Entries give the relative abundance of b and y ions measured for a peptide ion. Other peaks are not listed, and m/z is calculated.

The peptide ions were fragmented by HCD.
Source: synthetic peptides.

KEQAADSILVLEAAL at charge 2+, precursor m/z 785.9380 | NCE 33
132.1019 22 y1
203.1390 22 y2
258.1448 3 b2
274.1761 7 y3
365.6719 2 b7(2+)
386.2034 5 b3
403.2187 5 y4
422.2140 17 b8(2+)
457.2405 7 b4
478.7560 74 b9(2+)
516.3028 5 y5
528.2902 100 b10(2+)
584.8323 36 b11(2+)
643.3046 11 b6
649.3535 17 b12(2+)
720.3907 4 b14(2+)
730.3366 11 b7
843.4207 51 b8
956.5048 82 b9
1055.5731 79 b10
1168.6572 13 b11
1297.6998 4 b12

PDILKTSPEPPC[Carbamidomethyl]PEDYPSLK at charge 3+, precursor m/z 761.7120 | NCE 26
147.1128 8 y1
213.0870 11 b2
260.1969 2 y2
326.1711 10 b3
439.2551 3 b4
444.2816 6 y4
474.7373 9 y8(2+)
491.2662 6 b9(2+)
539.7926 17 b10(2+)
567.3501 3 b5
588.3190 7 b11(2+)
603.2790 9 y10(2+)
607.3450 7 y5
651.8054 100 y11(2+)
668.3343 8 b12(2+)
755.4298 8 b7
948.4673 29 y8
979.4824 4 y17(2+)
981.5251 38 b9
1108.4979 5 y9
1205.5507 12 y10
1302.6035 6 y11

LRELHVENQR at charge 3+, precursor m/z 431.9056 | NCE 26
175.1190 12 y1
303.1775 3 y2
323.1694 17 y5(2+)
325.1927 100 b5(2+)
374.7269 21 b6(2+)
391.6988 13 y6(2+)
399.2350 17 b3
417.2205 26 y3
439.2481 18 b7(2+)
448.2408 26 y7(2+)
496.2696 7 b8(2+)
512.3191 22 b4
546.2631 81 y4
560.2989 3 b9(2+)
645.3315 57 y5
649.3780 46 b5

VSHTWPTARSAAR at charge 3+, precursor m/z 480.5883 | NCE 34
175.1190 17 y1
187.1077 3 b2
246.1561 1 y2
280.6668 1 y5(2+)
306.1505 7 b5(2+)
316.1854 1 y6(2+)
317.1932 1 y3
324.1666 5 b3
366.7092 1 y7(2+)
404.2252 4 y4
415.2356 30 y8(2+)
425.2143 3 b4
508.2752 53 y9(2+)
558.7991 100 y10(2+)
611.2936 1 b5
627.3286 16 y11(2+)
633.3229 1 b12(2+)
670.8445 11 y12(2+)
732.4111 1 y7
829.4639 2 y8
1015.5432 1 y9

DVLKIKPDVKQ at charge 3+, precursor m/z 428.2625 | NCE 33
147.0764 100 y1
215.1026 48 b2
245.1370 1 y4(2+)
275.1714 32 y2
293.6634 42 y5(2+)
328.1867 11 b3
357.7109 9 y6(2+)
374.2398 27 y3
397.7604 3 b7(2+)
414.2529 8 y7(2+)
455.2738 6 b8(2+)
456.2816 5 b4
478.3004 41 y8(2+)
489.2667 11 y4
504.8080 4 b9(2+)
534.8424 43 y9(2+)
568.8555 8 b10(2+)
569.3657 19 b5
584.3766 6 y10(2+)
586.3195 56 y5
714.4145 15 y6
794.5134 11 b7
827.4985 18 y7
909.5404 2 b8
955.5935 2 y8
1008.6088 1 b9

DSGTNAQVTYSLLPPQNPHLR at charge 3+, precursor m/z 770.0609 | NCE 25
203.0663 3 b2
361.1354 2 b4
479.7645 100 y8(2+)
536.3065 4 y9(2+)
546.2155 2 b6
768.4201 7 y13(2+)
773.3424 3 b8
817.9543 3 y14(2+)
861.4689 11 y7
881.9836 4 y15(2+)
917.5021 7 y16(2+)
958.5217 81 y8
974.5236 9 y17(2+)
1053.5582 9 y19(2+)
1071.6058 3 y9
1237.5696 3 b12
1350.6536 3 b13